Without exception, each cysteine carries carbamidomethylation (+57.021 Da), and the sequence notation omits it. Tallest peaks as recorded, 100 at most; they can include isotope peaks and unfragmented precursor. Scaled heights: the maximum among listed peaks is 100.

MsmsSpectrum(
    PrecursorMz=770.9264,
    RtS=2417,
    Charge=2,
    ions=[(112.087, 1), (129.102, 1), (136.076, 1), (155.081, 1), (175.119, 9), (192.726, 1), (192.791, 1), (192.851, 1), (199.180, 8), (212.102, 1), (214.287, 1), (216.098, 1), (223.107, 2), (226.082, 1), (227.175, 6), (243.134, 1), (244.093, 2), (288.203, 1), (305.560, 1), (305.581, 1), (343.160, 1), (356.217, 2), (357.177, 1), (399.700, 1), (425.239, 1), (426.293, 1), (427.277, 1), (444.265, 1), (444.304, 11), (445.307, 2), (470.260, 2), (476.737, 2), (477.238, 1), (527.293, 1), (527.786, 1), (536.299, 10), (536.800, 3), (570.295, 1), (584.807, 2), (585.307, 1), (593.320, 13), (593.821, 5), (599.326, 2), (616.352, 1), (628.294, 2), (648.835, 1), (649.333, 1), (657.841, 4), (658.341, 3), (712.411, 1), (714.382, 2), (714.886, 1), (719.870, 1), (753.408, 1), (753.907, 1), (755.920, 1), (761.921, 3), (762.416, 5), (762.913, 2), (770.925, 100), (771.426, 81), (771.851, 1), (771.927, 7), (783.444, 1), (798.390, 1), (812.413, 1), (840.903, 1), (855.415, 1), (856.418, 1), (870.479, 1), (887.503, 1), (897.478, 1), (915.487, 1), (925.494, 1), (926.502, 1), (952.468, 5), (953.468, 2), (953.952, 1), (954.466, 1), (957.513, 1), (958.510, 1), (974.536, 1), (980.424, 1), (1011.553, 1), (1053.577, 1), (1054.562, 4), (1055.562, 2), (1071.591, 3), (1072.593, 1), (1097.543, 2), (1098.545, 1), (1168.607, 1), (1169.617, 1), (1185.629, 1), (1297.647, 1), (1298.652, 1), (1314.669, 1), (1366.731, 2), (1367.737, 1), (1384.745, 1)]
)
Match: LLENPSSALGDIRR
How sure: 0.99
Calculated monoisotopic mass: 1539.8369 Da
Precursor error: +0.9 ppm
Bond coverage: 10 of 13
Source protein: Cartilage intermediate layer protein 2 (Cilp2, D3Z7H8)
Protein's organism: Mus musculus
Residues the ladder does not order: S7-A8, G10-D11, I12-R13
Identified fragments: 175.119 y1, 444.304 y3, 616.352 y5, 887.503 y8, 974.536 y9, 1071.591 y10, 536.299 y10^2, 1185.629 y11, 593.320 y11^2, 1314.669 y12, 657.841 y12^2, 714.382 y13^2, 227.175 b2, 356.217 b3, 470.260 b4, 812.413 b8, 925.494 b9, 1097.543 b11, 1366.731 b13, 426.293 y3-H2O, 427.277 y3-NH3, 599.326 y5-NH3, 712.411 y6-NH3, 783.444 y7-NH3, 870.479 y8-NH3, 957.513 y9-NH3, 1053.577 y10-H2O, 1054.562 y10-NH3, 527.293 y10-H2O^2, 527.786 y10-NH3^2, 1168.607 y11-NH3, 584.807 y11-NH3^2, 1297.647 y12-NH3, 648.835 y12-H2O^2, 199.180 a2, 761.921 parent-H2O^2, 762.416 parent-NH3^2, 770.925 parent^2, 212.102 internal NP, 216.098 internal EN-CO, 226.082 internal EN-H2O, 243.134 internal LE, 244.093 internal EN, 343.160 internal PSSA, 357.177 internal LEN, 112.087 imm R-NH3, 445.307 y3 isotope, 536.800 y10^2 isotope, 585.307 y11-NH3^2 isotope, 593.821 y11^2 isotope, 649.333 y12-H2O^2 isotope, 658.341 y12^2 isotope, 714.886 y13^2 isotope, 762.913 parent-NH3^2 isotope, 771.426 parent^2 isotope, 771.927 parent^2 2nd isotope, 926.502 b9 isotope, 958.510 y9-NH3 isotope, 1055.562 y10-NH3 isotope, 1072.593 y10 isotope, 1098.545 b11 isotope, 1169.617 y11-NH3 isotope, 1298.652 y12-NH3 isotope, 1367.737 b13 isotope

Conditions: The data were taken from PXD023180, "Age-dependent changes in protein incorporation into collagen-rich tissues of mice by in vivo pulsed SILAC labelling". The material is from Mus musculus. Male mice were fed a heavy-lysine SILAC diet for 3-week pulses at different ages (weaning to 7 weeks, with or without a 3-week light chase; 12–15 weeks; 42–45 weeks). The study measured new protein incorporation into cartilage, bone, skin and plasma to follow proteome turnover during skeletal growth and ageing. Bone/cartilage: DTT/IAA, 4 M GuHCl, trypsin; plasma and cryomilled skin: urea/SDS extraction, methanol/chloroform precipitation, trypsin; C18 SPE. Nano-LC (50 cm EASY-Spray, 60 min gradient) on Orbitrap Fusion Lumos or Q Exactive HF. Experimental condition: treatment: pulsed SILAC heavy lysine diet. The proteins underwent trypsin digestion. MS2 fragmentation method: HCD.